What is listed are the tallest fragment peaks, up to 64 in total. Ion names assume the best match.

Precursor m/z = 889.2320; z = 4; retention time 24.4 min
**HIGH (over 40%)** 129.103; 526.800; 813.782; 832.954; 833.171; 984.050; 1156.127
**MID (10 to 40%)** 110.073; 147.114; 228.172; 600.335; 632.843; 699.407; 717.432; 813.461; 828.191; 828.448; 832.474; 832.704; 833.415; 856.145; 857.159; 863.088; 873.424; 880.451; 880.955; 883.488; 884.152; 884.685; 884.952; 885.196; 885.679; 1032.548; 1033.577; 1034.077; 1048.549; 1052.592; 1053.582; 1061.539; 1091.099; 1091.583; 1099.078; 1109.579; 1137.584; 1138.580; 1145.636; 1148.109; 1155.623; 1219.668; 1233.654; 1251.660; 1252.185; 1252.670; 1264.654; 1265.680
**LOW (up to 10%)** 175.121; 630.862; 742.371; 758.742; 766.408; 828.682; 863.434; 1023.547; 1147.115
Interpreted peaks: {"imm. H": 110.073, "y1-18": 129.103, "y1": 147.114, "b2": 228.172, "y9^2": 526.800, "y11^2": 632.843, "y6": 717.432, "y9": 1052.592, "y32^3": 1109.579, "b23^2": 1145.636, "y22^2": 1148.109, "b25^2": 1251.660, "y11": 1264.654}
Ranked matches:
#1 KVPDKTGYTVGIVTEGKTGLSSAPDPTHPFVVQK, probability 60%
Observed mass: 3552.899 Da

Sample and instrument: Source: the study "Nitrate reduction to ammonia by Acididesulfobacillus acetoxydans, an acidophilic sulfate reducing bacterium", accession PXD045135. Biological source: Acididesulfobacillus acetoxydans. Conditions of this sample: strain: DSM 29876; material: cells; medium: anoxic basal medium with glycerol and yeast extract; time: mid-exponential phase; treatment: sulfate as electron acceptor (20 mM sulfate). Protease used: trypsin. Data were collected with HCD fragmentation on Orbitrap Exploris 480.